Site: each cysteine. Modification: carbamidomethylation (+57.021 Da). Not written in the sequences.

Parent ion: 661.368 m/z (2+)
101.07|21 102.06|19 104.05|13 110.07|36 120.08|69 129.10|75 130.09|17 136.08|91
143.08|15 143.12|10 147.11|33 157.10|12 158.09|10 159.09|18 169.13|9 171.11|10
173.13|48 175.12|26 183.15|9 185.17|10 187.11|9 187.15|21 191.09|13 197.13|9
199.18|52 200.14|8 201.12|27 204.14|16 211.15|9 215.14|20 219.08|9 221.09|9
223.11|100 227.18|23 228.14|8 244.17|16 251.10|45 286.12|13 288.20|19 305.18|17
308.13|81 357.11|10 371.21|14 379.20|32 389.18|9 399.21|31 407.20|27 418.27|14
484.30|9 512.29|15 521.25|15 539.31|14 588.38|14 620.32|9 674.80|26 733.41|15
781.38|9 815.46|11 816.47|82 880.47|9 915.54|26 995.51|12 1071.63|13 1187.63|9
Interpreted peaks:
* 147.11 = y1 +K
* 204.14 = y2 +G
* 305.18 = y3 +T
* 418.27 = y4 +I
* 588.38 = y6 +GL
* 816.47 = y8 +PM
* 915.54 = y9 +V
* 1071.63 = y11 +GV
* 251.10 = b2 +SY
* 308.13 = b3 +G
* 407.20 = b4 +V
* 129.10 = y1-H2O
* 130.09 = y1-NH3
* 187.11 = y2-NH3
* 389.18 = b4-H2O
* 223.11 = a2
* 379.20 = a4
* 143.12 = internal-GL-CO
* 157.10 = internal-GV
* 169.13 = internal-VP-CO
* 171.11 = internal-GL
* 187.15 = internal-IT-CO
* 197.13 = internal-VP
* 199.18 = internal-LI-CO
* 215.14 = internal-IT
* 221.09 = internal-YG
* 227.18 = internal-LI
* 286.12 = internal-PMG
* 399.21 = internal-PMGL
* 512.29 = internal-PMGLI
* 104.05 = immonium M
* 136.08 = immonium Y
Peptide candidates:
#1 SYGVVPMGLITGK (0.99)
Molecular formula: C60H100N14O17S | Matched intensity: 63% | Protein match: Mitochondrial inner membrane protease subunit (IMP1, Q5AHZ1) | Residues: 144-156 | Organism: Candida albicans

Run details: Taxon: Candida albicans. Sample conditions: material: isolated mitochondria; extract: FASP trypsin digest. For digestion, trypsin was used. Spectra were recorded on LTQ Orbitrap Elite using HCD fragmentation.